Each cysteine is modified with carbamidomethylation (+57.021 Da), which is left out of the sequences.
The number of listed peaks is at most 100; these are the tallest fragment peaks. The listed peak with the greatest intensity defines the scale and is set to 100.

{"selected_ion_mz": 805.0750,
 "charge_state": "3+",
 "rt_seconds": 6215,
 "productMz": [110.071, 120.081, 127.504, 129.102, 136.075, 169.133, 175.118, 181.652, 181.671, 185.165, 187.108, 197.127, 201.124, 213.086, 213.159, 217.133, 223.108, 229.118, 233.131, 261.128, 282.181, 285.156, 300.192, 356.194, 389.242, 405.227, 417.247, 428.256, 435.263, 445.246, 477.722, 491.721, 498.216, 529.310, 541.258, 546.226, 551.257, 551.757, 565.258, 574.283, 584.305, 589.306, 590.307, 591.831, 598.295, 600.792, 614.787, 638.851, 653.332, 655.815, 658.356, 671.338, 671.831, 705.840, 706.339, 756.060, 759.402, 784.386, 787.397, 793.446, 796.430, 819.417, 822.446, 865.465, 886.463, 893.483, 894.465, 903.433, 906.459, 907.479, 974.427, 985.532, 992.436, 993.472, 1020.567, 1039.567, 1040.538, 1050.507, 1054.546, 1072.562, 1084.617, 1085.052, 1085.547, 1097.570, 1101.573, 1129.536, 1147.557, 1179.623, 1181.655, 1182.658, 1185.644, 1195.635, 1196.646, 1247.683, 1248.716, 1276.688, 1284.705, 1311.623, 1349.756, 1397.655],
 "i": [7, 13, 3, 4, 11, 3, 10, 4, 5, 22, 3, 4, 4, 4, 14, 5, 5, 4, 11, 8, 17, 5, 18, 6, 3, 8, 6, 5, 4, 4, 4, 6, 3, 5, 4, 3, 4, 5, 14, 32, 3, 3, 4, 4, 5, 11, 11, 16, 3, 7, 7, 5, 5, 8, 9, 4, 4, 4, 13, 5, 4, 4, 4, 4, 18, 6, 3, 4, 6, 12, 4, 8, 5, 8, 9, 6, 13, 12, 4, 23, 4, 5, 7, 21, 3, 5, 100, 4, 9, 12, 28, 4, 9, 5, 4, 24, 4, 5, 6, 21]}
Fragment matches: y1 175.118; y4 428.256; y5 529.310; y6 658.356; y7 787.397; y8 886.463; y9 985.532; y10 1072.562; y11 1185.644; y12 1284.705; y20^2 1085.052; b5 546.226; b9 992.436; b10^2 565.258; b11^2 614.787; b12^2 671.338; b18^2 993.472; y10-H2O 1054.546; b9-H2O 974.427; b13-H2O^2 705.840; a2 217.133; internal-VVT-H2O 282.181; internal-VVT 300.192; internal-PDGEV 498.216; imm(H) 110.071; imm(F) 120.081; b13-H2O^2 isotope 706.339; y20^2 isotope 1085.547
Leading candidate: FPDGEVVTM[Oxidation]HVISVVEETPVGR - very strong, 99%
Modified residues: oxidation on M9
Error: +1.5 ppm
Matched intensity: 30%
Protein match: Uncharacterized protein Rv3788 (Rv3788, P9WKW7)
Protein positions: 96-117

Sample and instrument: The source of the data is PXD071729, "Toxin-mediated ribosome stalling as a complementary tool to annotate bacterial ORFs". The sample comes from Mycobacterium tuberculosis H37Rv. The digesting enzyme was trypsin. Tandem mass spectra were obtained on Orbitrap Eclipse.